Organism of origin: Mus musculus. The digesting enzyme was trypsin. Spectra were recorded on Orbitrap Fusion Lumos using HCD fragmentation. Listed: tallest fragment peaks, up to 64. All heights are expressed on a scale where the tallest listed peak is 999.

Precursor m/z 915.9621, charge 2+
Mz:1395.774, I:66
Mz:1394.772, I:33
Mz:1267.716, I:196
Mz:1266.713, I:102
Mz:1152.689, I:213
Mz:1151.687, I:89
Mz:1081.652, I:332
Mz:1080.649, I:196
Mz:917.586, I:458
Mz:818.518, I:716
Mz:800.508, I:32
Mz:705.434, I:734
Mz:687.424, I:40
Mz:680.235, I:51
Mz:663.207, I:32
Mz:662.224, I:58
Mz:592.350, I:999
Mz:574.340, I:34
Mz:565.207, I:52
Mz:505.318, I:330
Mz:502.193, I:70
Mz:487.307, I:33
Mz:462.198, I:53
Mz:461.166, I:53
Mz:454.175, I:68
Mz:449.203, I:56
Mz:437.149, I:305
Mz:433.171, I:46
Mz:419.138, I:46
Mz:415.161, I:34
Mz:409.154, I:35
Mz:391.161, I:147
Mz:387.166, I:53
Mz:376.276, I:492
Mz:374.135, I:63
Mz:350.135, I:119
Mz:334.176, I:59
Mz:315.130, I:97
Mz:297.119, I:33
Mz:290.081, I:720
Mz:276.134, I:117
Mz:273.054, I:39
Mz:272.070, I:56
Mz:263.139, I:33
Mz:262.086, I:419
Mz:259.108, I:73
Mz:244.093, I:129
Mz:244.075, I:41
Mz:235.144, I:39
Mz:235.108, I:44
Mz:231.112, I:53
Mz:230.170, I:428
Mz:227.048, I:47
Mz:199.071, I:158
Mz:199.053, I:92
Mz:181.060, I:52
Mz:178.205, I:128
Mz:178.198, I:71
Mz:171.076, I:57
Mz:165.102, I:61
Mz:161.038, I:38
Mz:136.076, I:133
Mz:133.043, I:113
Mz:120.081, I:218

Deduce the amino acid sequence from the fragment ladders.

At charge 2+, a precursor m/z of 915.9621 gives a neutral mass of 1829.910 Da.

y-ion series, C-terminus onward, starting at 19.018 (water plus a proton):
y1 376.276: +357.258 = K(+229.16)
y2 505.318: +129.042 = E
y3 592.350: +87.032 = S
y4 705.434: +113.084 = L/I
y5 818.518: +113.084 = L/I
y6 917.586: +99.068 = V
y7 1080.649: +163.063 = Y
y8 1151.687: +71.038 = A
y9 1266.713: +115.026 = D
y10 1394.772: +128.059 = Q
Final y -> MH+: 436.14 = a gap, left open

b ions, from the N-terminus, starting at a proton (1.007):
b2 290.081: +289.074 = a gap (could be C(+57.02) + E, in either order)
b3 437.149: +147.068 = F
b4 565.207: +128.058 = Q
b5 680.235: +115.028 = D

Result: {289.074}FQDAYVLLSEK(tmt), incomplete where a mass is shown. Any L could be I.

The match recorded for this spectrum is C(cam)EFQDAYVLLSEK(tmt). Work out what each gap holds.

289.074 Da is C(cam)E, whose residues add up to 289.073.
Peptide mass: 1829.907 Da (calculated).

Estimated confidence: secure
Marked peaks: 376.276 -> y_1, 505.318 -> y_2, 592.350 -> y_3, 705.434 -> y_4, 818.518 -> y_5, 917.586 -> y_6, 1080.649 -> y_7, 1151.687 -> y_8, 1266.713 -> y_9, 1394.772 -> y_10, 290.081 -> b_2, 437.149 -> b_3, 565.207 -> b_4, 680.235 -> b_5, 487.307 -> y_2-H2O, 574.340 -> y_3-H2O, 687.424 -> y_4-H2O, 800.508 -> y_5-H2O, 272.070 -> b_2-H2O, 419.138 -> b_3-H2O, 662.224 -> b_5-H2O, 663.207 -> b_5-NH3, 133.043 -> a_1, 262.086 -> a_2, 409.154 -> a_3, 235.108 -> int(AY), 235.144 -> int(YV-CO), 244.093 -> int(QD), 263.139 -> int(YV), 276.134 -> int(FQ), 315.130 -> int(QDA), 334.176 -> int(AYV), 350.135 -> int(DAY), 391.161 -> int(FQD), 449.203 -> int(DAYV), 462.198 -> int(FQDA), 120.081 -> F immonium, 136.076 -> Y immonium, 230.170 -> cleaved tag